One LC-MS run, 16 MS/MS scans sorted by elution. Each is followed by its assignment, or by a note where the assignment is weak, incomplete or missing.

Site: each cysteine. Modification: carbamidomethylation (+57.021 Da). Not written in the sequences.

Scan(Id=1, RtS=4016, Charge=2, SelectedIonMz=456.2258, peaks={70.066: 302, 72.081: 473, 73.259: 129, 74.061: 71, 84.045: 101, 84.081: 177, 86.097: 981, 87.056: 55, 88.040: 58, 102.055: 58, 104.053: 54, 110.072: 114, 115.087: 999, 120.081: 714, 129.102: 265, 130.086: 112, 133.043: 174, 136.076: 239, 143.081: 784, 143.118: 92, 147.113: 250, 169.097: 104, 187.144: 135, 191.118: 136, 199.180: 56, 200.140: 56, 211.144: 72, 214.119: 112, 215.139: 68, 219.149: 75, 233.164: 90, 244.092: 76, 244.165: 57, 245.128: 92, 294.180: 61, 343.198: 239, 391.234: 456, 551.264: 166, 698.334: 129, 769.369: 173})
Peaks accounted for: 147.113: y1 +K, 294.180: y2 +F, 391.234: y3 +P, 551.264: y4 +C, 698.334: y5 +F, 769.369: y6 +A, 143.081: b2 +AA, 214.119: b3 +A, 129.102: y1-H2O, 130.086: y1-NH3, 115.087: a2, 245.128: int PF, 70.066: imm(P), 84.081: imm(K-NH3), 120.081: imm(F), 133.043: imm(C(cam))
First choice: AAAFCPFK
Estimated confidence: very strong, 99%
Other contenders: nothing close
Formula: C43H62N10O10S; Cleavages seen: 6 of 7; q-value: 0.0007; Organism: Nematostella vectensis; Peptide ends: one end was not made by the enzyme

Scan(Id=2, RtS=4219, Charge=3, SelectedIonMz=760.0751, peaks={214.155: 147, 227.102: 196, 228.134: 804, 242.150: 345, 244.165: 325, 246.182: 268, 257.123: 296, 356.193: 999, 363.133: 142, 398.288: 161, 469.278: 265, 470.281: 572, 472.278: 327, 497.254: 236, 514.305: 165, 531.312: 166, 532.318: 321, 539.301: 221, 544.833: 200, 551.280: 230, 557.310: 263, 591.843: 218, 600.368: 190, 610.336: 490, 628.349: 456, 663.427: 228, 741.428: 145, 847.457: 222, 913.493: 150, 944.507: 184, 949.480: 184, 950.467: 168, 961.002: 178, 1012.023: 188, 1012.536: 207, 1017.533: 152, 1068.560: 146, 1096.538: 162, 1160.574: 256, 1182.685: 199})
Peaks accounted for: 246.182: y2 +VK, 472.278: y4 +PE, 600.368: y5 +K, 1182.685: y10, 591.843: y10^2, 847.457: y14^2, 1012.023: y17^2 +EEA, 1068.560: y18^2 +I, 949.480: b9, 1096.538: b10 +F, 470.281: y8-NH3^2
First choice: AAIEEAHLNFPEDLKKPEVK
Estimated confidence: weak, 40%
Other contenders: nothing close

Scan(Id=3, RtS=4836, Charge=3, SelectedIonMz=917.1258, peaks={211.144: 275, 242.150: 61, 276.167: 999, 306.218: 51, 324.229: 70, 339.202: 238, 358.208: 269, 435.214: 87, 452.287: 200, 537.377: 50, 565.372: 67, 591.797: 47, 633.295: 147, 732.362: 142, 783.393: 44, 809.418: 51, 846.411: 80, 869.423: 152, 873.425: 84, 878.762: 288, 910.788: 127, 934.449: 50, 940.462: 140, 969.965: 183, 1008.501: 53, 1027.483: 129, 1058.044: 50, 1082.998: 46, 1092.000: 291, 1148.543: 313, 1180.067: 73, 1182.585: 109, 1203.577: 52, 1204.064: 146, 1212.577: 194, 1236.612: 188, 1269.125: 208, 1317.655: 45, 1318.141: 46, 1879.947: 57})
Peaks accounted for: 276.167: y2 +TR, 633.295: y5 +NQD, 732.362: y6 +V, 869.423: y7 +H, 435.214: y7^2, 940.462: y8 +A, 1182.585: y10 +EL, 591.797: y10^2, 934.449: y16^2, 969.965: y17^2 +A, 1027.483: y18^2 +D, 1092.000: y19^2 +E, 1148.543: y20^2 +I, 1212.577: y21^2 +Q, 1269.125: y22^2 +L, 846.411: y22^3, 1317.655: y23^2 +P, 878.762: y23^3, 211.144: b2 +LP, 324.229: b3 +L, 452.287: b4 +Q, 565.372: b5 +I, 783.393: b14^2, 1008.501: b18^2, 1058.044: b19^2 +V, 1236.612: b22^2 +NQD, 1082.998: y19-H2O^2, 1203.577: y21-H2O^2, 1204.064: y21-NH3^2, 306.218: b3-H2O, 537.377: a5, 910.788: parent-NH3^3, 242.150: int LQ, 339.202: int PLQ
First choice: LPLQIEDASRPETDELAHVNQDTR selected as M+2
Estimated confidence: very strong, 99%
Other contenders: nothing close
Formula: C115H187N35O43; Cleavages seen: 14 of 23; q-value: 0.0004; Organism: Nematostella vectensis

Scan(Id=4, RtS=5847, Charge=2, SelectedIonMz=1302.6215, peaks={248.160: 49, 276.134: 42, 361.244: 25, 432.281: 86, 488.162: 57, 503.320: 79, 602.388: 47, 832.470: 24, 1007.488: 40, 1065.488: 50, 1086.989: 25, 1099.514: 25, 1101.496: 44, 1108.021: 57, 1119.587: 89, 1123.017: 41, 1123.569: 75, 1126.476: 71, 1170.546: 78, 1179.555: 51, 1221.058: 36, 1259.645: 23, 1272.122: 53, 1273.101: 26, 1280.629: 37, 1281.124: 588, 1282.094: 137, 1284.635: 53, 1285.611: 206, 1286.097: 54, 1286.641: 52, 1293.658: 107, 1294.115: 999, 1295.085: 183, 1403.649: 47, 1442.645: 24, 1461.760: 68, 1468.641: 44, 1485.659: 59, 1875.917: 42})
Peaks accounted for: 248.160: y2 +TK, 361.244: y3 +L, 432.281: y4 +A, 503.320: y5 +A, 602.388: y6 +V, 832.470: y8 +TE, 1119.587: y11 +SAE, 1461.760: y14 +RAD, 1875.917: y18, 1123.569: y21^2 +ELK, 488.162: b4, 1485.659: b13, 1086.989: b20^2, 1126.476: b10-NH3, 1468.641: b13-NH3, 1170.546: b22-NH3^2, 1221.058: b23-NH3^2, 1294.115: parent-NH3^2
First choice: (carb)-AEDELKNANDRADSAETEVAALTK
Estimated confidence: very weak, 35%
Other contenders: nothing close

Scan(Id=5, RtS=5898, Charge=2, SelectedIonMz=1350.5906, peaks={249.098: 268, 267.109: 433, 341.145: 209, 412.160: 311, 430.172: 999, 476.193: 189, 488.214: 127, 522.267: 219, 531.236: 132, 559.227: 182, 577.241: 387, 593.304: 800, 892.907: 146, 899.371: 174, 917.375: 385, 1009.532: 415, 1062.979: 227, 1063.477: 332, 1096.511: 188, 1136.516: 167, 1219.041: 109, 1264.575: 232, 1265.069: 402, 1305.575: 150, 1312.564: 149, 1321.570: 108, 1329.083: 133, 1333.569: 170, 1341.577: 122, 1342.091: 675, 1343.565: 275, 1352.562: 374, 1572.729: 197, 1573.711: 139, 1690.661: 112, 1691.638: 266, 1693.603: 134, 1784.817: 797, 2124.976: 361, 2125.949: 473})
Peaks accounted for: 1009.532: y9, 1321.570: y22^2, 1690.661: b14, 1312.564: y22-H2O^2, 1341.577: parent-NH3^2
First choice: GDRAEMMCEHLMNDFTGTSEVLR selected as M+1
Estimated confidence: weak, 45%
Other contenders: nothing close

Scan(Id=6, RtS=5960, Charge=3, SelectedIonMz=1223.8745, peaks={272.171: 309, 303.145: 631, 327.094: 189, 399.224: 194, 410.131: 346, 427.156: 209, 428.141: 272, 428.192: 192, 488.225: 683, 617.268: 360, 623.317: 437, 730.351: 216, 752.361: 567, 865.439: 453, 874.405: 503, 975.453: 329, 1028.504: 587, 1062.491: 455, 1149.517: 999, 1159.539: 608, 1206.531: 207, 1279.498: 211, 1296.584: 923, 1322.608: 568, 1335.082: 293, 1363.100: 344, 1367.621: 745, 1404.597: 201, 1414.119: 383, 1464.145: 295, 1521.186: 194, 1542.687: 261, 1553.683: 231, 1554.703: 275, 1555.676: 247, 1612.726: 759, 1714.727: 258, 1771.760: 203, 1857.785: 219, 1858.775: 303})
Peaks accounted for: 272.171: y2 +PR, 623.317: y5 +TSY, 752.361: y6 +E, 865.439: y7 +I, 1028.504: y8 +Y, 1159.539: y9 +M, 1322.608: y10 +Y, 1542.687: y12 +GY, 1363.100: y24^2, 1464.145: y26^2 +TT, 1612.726: y29^2 +PSL, 1404.597: y25-H2O^2, 1555.676: y28-NH3^2, 327.094: b4-NH3, 427.156: b5-H2O, 428.141: b5-NH3, 399.224: int TPSL
First choice: DNGGTPSLTTGPSTDHTTGTNNGYYMYIETSYPR selected as M+1
Estimated confidence: weak, 60%
Other contenders: DNGGTPSLTTGPSTDHTTGTNN(deam)GYYMYIETSYPR, very weak, 15%; DN(deam)GGTPSLTTGPSTDHTTGTNNGYYMYIETSYPR, very weak, 5%
A deamidated peptide is hard to tell from a heavier isotope of the unmodified one.
Organism: Nematostella vectensis

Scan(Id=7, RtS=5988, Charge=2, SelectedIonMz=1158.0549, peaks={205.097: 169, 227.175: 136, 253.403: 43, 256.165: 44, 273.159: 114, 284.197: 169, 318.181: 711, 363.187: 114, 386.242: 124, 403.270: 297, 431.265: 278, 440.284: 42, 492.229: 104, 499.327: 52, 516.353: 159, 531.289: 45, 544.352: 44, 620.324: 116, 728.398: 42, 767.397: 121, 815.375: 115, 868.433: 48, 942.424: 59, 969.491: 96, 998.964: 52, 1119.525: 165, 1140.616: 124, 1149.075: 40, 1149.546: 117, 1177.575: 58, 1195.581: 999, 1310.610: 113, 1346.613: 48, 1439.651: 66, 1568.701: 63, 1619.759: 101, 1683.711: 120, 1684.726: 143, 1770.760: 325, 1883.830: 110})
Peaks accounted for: 363.187: y3 +SEK, 492.229: y4 +E, 620.324: y5 +K, 767.397: y6 +F, 868.433: y7 +T, 969.491: y8 +T, 1195.581: y10 +PE, 1310.610: y11 +D, 1439.651: y12 +E, 1568.701: y13 +E, 1683.711: y14 +D, 1770.760: y15 +S, 1883.830: y16 +L, 942.424: y16^2, 998.964: y17^2 +L, 205.097: b2 +FG, 318.181: b3 +L, 431.265: b4 +L, 544.352: b5 +L, 1119.525: b10, 1177.575: y10-H2O, 728.398: b7-H2O, 403.270: a4, 516.353: a5, 227.175: int LL, 284.197: int GLL, 1684.726: y14+i
First choice: FGLLLSDEEDPETTFKESEK selected as M+1
Estimated confidence: very strong, 99%
Other contenders: nothing close
Formula: C102H156N22O39; Cleavages seen: 15 of 19; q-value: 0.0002; Organism: Nematostella vectensis

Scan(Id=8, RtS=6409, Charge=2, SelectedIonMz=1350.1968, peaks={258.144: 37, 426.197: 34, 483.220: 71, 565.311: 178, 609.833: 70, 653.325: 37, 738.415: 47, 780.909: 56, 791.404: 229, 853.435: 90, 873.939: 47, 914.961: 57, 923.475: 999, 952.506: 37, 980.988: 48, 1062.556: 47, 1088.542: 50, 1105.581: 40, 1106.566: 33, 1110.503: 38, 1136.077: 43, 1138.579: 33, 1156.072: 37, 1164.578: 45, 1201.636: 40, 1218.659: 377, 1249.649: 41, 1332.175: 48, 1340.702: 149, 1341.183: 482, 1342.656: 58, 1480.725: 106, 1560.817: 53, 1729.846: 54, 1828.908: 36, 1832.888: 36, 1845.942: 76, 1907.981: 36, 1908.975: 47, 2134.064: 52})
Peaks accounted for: 1218.659: y10, 853.435: b8, 1480.725: b14, 1201.636: y10-NH3, 1340.702: parent-H2O^2, 1341.183: parent-NH3^2
First choice: VVHGYAPELSNVVDDFIGRVNELR selected as M+1
Estimated confidence: weak, 55%
Other contenders: nothing close

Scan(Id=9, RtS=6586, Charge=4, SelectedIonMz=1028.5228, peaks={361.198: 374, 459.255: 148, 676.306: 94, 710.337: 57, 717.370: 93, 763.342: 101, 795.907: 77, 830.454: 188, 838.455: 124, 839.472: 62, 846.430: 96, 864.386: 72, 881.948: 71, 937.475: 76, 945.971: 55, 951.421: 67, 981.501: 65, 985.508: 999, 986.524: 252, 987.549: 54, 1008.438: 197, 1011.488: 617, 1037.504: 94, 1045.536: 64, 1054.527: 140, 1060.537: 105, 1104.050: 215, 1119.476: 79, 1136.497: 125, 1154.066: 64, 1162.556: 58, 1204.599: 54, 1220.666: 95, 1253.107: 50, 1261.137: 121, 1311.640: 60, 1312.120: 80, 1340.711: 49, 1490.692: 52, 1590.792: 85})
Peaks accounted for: 1220.666: y12, 1590.792: y16, 795.907: y16^2, 846.430: y17^2 +T, 881.948: y18^2 +A, 945.971: y19^2 +Q, 981.501: y20^2 +A, 1060.537: y22^2 +GT, 1104.050: y23^2 +S, 1261.137: y26^2 +NSI, 717.370: b6, 830.454: b7 +I, 1045.536: b9 +SQ, 710.337: b12^2 +MNE, 1490.692: b13 +A, 937.475: y19-NH3^2
First choice: ANRDFIISQMNEAVNSISGTAQATGPSEPHPLETSGALAK selected as M+1
Estimated confidence: strong, 85%
Other contenders: nothing close
Formula: C174H281N51O62S; Cleavages seen: 14 of 39; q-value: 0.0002; Organism: Nematostella vectensis

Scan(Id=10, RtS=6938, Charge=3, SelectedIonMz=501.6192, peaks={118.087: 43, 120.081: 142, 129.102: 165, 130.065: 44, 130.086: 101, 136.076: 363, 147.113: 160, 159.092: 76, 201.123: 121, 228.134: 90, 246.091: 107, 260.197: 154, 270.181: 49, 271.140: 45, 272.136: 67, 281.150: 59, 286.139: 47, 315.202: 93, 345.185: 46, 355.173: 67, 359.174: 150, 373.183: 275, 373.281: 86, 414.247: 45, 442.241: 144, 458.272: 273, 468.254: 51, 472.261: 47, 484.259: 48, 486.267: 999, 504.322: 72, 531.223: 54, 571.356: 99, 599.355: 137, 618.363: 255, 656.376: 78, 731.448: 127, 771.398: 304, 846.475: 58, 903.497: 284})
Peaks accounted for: 147.113: y1 +K, 260.197: y2 +L, 373.281: y3 +L, 504.322: y4 +M, 618.363: y5 +N, 731.448: y6 +I, 846.475: y7 +D, 903.497: y8 +G, 272.136: b2 +RD, 373.183: b3 +T, 486.267: b4 +L, 599.355: b5 +L, 656.376: b6 +G, 771.398: b7 +D, 129.102: y1-H2O, 130.086: y1-NH3, 355.173: b3-H2O, 468.254: b4-H2O, 345.185: a3, 458.272: a4, 571.356: a5, 228.134: int IN, 246.091: int NM, 286.139: int LGD, 359.174: int INM, 472.261: int INML
First choice: RDTLLGDINMLLK selected as M+1
Estimated confidence: very strong, 99%
Other contenders: nothing close
Formula: C65H116N18O20S; Cleavages seen: 11 of 12; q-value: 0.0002; Organism: Nematostella vectensis

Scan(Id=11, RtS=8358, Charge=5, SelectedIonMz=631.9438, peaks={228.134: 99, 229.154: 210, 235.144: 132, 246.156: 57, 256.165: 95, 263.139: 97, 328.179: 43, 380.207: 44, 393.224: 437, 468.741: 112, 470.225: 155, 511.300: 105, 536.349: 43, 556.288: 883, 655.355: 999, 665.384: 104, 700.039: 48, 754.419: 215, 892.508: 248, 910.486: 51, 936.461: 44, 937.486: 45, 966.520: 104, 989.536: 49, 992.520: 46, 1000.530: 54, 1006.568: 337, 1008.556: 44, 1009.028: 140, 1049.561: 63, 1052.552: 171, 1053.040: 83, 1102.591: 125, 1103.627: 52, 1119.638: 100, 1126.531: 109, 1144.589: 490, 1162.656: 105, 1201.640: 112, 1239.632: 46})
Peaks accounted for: 246.156: y2 +AR, 393.224: y3 +F, 556.288: y4 +Y, 655.355: y5 +V, 328.179: y5^2, 754.419: y6 +V, 468.741: b9^2, 1049.561: b10 +I, 1162.656: b11 +I, 1009.028: b19^2, 1144.589: b22^2 +VGD, 1000.530: b19-NH3^2, 228.134: a3, 235.144: int VY-CO, 263.139: int VY, 470.225: int PTVGD
First choice: SPATELISHIISSQKPEPTVGDLVVYFAR selected as M+1
Estimated confidence: strong, 90%
Other contenders: nothing close
Formula: C143H228N36O44; Cleavages seen: 10 of 28; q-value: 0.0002; Organism: Nematostella vectensis

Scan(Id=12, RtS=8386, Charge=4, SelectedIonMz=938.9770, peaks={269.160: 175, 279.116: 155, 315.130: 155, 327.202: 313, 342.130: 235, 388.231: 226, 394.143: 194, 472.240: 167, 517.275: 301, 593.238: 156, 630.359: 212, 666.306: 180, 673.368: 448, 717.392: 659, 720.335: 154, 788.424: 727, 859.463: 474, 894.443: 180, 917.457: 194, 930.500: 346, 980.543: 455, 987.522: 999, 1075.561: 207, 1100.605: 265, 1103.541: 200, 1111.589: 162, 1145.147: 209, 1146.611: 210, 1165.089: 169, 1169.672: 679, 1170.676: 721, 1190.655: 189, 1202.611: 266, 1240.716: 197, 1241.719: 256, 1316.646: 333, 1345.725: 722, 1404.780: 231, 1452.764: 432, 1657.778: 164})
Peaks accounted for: 388.231: y4, 517.275: y5 +E, 630.359: y6 +I, 717.392: y7 +S, 859.463: y9 +AA, 930.500: y10 +A, 987.522: y11 +G, 1100.605: y12 +L, 788.424: b8, 917.457: b9 +E, 1103.541: b10 +W, 1202.611: b11 +V, 1316.646: b12 +N, 1657.778: b15 +PED, 315.130: int AEN, 342.130: int PED, 666.306: int PEDPNI
First choice: TAETLKGSEWVNPEDPNIIAENELLGAAASIEAAAR selected as M+2
Estimated confidence: moderate, 80%
Other contenders: TAETLKGSEWVNPEDPNIIAEN(deam)ELLGAAASIEAAAR selected as M+1, very weak, 5%; TAETLKGSEWVNPEDPN(deam)IIAENELLGAAASIEAAAR selected as M+1, very weak, 5%
A deamidated peptide is hard to tell from a heavier isotope of the unmodified one.
Organism: Nematostella vectensis

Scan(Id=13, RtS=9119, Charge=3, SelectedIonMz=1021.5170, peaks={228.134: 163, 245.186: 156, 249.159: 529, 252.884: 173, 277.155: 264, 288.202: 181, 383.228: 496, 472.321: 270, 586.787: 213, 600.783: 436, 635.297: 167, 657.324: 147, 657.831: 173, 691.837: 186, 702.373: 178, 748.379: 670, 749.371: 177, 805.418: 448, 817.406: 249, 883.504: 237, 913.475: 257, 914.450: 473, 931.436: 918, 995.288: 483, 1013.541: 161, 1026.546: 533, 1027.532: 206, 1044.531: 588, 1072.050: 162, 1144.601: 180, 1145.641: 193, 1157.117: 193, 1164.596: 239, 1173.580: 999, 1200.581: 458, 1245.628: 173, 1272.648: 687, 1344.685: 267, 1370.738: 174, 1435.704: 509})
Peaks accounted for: 288.202: y2 +LR, 472.321: y4 +AL, 702.373: y6 +DD, 817.406: y7 +D, 931.436: y8 +N, 1044.531: y9 +L, 1173.580: y10 +E, 1272.648: y11 +V, 1435.704: y12 +Y, 1200.581: b11, 600.783: b11^2, 657.324: b12^2 +L, 748.379: b14-H2O^2, 805.418: b15-NH3^2, 228.134: int LN, 249.159: int YL-CO, 277.155: int YL, 657.831: b12^2+i
First choice: LGTSDQAIHNYLLSLYVELNDDDALLR selected as M+1
Estimated confidence: strong, 90%
Other contenders: nothing close
Formula: C135H213N35O46; Cleavages seen: 11 of 26; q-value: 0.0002; Organism: Nematostella vectensis

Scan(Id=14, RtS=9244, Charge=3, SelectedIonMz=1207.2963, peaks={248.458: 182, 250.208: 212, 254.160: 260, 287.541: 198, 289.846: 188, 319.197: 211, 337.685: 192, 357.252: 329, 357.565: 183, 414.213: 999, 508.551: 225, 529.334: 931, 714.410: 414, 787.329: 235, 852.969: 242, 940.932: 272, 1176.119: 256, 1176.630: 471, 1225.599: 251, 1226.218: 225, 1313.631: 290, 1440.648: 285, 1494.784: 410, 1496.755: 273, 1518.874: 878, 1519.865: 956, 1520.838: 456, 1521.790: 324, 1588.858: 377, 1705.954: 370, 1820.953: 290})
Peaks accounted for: 319.197: y3 +TAK, 529.334: y5 +PI, 714.410: y7 +GQ, 1518.874: y15, 852.969: y16^2 +W, 1176.119: y22^2, 414.213: b3 +NIW, 1176.630: y22^2+i, 1519.865: y15+i
First choice: NIWYTSTTEAVYAIALDWPSSGHLLLGQPITAK selected as M+3
Estimated confidence: weak, 60%
Other contenders: nothing close

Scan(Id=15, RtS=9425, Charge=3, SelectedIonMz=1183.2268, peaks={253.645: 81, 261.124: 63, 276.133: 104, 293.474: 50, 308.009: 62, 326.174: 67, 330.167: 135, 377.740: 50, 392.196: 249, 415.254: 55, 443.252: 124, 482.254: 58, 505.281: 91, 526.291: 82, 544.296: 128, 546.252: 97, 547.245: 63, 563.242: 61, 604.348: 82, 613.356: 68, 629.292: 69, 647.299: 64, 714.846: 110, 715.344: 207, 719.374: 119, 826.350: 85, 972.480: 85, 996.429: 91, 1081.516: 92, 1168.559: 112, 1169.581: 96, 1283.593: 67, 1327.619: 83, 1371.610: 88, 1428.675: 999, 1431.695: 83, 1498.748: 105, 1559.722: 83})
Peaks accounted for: 392.196: y3 +NMK, 505.281: y4 +L, 604.348: y5 +V, 719.374: y6 +D, 1168.559: y10, 1428.675: y12 +PY, 714.846: y12^2, 1559.722: y13 +M, 330.167: b3 +SIE, 443.252: b4 +L, 544.296: b5 +T, 261.124: y2-NH3, 526.291: b5-H2O, 972.480: b9-H2O, 415.254: a4, 546.252: int PEGYV, 563.242: int PYSNT, 647.299: int PEGYVT, 715.344: y12^2+i
First choice: SIELTPEGYVTYGELFDAMPYSNTFDVLNMK selected as M+3
Estimated confidence: strong, 90%
Other contenders: nothing close
Formula: C161H238N34O52S2; Cleavages seen: 10 of 30; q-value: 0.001; Organism: Nematostella vectensis

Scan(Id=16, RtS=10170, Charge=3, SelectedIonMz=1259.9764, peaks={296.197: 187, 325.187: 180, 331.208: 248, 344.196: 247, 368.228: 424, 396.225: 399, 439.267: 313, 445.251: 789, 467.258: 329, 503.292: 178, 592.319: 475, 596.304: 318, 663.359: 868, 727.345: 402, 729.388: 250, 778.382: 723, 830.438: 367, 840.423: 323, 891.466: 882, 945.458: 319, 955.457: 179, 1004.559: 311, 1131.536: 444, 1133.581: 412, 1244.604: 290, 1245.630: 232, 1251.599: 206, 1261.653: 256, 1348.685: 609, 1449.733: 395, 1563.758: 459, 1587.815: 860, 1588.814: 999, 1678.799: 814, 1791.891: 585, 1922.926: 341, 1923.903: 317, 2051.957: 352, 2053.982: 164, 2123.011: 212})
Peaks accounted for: 503.292: y4, 729.388: y6 +PE, 830.438: y7 +T, 945.458: y8 +D, 1131.536: y9 +W, 1244.604: y10 +L, 1587.815: y13 +PFV, 296.197: b3-H2O, 344.196: int PFV, 1588.814: y13+i
First choice: VTIISDSFSPDNTTDGAAGILLPFVLWDTPESLQR selected as M+2
Estimated confidence: weak, 55%
Other contenders: nothing close

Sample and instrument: Organism(s): Nematostella vectensis. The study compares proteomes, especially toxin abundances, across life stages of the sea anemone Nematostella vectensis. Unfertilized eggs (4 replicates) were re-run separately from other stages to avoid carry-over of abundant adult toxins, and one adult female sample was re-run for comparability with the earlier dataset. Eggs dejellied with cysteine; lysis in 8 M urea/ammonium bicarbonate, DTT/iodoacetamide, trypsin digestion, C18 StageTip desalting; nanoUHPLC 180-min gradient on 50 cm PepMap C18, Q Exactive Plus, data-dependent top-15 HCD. Proteins were digested with trypsin. Fragment ions were generated by HCD.